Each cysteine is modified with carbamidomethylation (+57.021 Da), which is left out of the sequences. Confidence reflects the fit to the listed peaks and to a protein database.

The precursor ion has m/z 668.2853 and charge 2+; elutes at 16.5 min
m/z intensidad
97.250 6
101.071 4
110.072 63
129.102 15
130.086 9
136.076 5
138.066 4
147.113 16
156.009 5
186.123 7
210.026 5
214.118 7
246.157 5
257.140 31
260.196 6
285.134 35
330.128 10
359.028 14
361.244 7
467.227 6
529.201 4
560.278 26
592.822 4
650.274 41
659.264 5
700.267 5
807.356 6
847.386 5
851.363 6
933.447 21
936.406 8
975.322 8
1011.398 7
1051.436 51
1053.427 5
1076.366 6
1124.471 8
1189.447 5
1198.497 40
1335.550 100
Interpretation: HFDEGNCDTLK (99%)
Bonds covered: 8 of 10; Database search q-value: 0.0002; Residues the ladder does not order: G5-N6, C7-D8
Ion assignments: 147.11 is y1, 260.20 is y2, 361.24 is y3, 807.36 is y7, 936.41 is y8, 1051.44 is y9, 1198.50 is y10, 285.13 is b2, 529.20 is b4, 700.27 is b6, 975.32 is b8, 1076.37 is b9, 1189.45 is b10, 129.10 is y1-H2O, 130.09 is y1-NH3, 257.14 is a2, 1335.55 is prec, 110.07 is imm(H)

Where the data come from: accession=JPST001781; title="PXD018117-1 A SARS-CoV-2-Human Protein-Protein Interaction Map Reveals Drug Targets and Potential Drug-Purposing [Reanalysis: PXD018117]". Digest: trypsin. The instrument used was Q Exactive Plus.